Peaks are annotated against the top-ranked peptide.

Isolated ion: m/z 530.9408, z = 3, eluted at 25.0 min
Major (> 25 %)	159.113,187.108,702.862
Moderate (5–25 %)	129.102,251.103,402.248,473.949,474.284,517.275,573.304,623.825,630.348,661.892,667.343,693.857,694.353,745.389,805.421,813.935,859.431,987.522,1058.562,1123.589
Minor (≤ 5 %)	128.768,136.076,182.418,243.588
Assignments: 402.248 [y(3)+], 517.275 [y(4)+], 745.389 [y(6)+], 859.431 [y(7)+], 987.522 [y(8)+], 1058.562 [y(9)+], 573.304 [y(10)++], 623.825 [y(11)++], 667.343 [y(12)++], 702.862 [y(13)++], 187.108 [b(2)+], 693.857 [y(13)-H2O++], 694.353 [y(13)-NH3++], 159.113 [a(2)+]
Sequence: SVASTSAKNDLDLNR
Conf.: 0.99
Chemical formula: C64H111N21O26 | Mass error: -0.2 ppm | Bond coverage: 10 of 14 | Protein: Probable JmjC domain-containing histone demethylation protein 2C (JMJD1C, Q15652) | Taxon: Homo sapiens | Measured neutral mass: 1589.801 Da | Order not fixed by the main ion series: S1-V2, D10-L11, L13-R15

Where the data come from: This one is from Homo sapiens. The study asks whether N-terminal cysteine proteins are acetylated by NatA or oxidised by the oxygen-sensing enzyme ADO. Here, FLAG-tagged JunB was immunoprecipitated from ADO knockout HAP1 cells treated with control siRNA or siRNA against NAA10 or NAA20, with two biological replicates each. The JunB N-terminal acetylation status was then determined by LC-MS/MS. Protein cleavage by trypsin. Precursors were fragmented using HCD; instrument: Orbitrap Eclipse.